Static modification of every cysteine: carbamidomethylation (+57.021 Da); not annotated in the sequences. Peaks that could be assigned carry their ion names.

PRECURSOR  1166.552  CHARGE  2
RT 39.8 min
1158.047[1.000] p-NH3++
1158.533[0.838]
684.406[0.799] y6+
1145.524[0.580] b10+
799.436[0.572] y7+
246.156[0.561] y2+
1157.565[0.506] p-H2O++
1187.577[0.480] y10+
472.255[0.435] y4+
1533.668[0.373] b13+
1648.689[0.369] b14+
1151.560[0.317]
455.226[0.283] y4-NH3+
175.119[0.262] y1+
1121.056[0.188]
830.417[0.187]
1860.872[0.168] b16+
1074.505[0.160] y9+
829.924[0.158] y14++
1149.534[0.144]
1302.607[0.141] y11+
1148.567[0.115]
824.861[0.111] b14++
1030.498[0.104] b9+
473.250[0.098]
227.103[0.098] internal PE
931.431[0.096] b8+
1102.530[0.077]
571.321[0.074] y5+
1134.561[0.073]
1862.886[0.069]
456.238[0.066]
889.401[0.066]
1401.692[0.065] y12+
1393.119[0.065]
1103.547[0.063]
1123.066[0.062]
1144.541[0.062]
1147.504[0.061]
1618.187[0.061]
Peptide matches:
1) SPLSCETRVDLCDDLVPEAR (99%)
PTMs: only the fixed ones | Calculated mass: 2331.0835 Da | Cleavages seen: 11 of 19 | Observed mass: 2331.089 Da | Order not shown by the fragments: S1-E6, T7-R8, C12-D13, P17-E18

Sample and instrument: Sample conditions: run type: standard. The technique used to fragment the peptides was HCD. The sample consists of synthetic peptides.